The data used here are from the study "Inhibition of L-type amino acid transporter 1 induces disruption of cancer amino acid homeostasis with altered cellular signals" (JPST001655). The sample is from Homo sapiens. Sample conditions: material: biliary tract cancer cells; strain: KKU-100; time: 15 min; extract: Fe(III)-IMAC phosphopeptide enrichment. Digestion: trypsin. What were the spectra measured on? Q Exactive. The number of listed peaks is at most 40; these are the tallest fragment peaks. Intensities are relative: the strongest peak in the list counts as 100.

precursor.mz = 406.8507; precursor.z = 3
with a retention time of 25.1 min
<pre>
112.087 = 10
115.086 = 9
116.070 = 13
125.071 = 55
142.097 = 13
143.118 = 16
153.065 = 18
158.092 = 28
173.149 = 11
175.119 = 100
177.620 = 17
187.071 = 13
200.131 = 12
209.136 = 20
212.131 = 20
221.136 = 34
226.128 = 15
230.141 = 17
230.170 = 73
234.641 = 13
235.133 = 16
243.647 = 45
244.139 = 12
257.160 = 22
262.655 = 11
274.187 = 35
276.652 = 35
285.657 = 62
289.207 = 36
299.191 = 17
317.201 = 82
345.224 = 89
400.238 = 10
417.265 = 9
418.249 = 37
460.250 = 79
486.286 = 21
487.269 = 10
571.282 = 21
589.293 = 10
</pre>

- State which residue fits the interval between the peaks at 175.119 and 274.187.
  Gap 99.068: valine (V), residue mass 99.068.

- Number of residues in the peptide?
  Residues: 8.

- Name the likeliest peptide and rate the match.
  [TMT6plex]-SM[Oxidation]S[Phospho]ENAVR (90%) / [TMT6plex]-S[Phospho]M[Oxidation]SENAVR (10%)
The peaks do not settle the modification site.

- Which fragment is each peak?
  imm R-NH3 at 112.087 | y1-NH3 at 158.092 | y1 at 175.119 | tag ion at 230.170 | y2-NH3 at 257.160 | y2 at 274.187 | a1 at 289.207 | b1 at 317.201 | y3 at 345.224 | b2-CH4SO at 400.238 | y5-NH3 at 571.282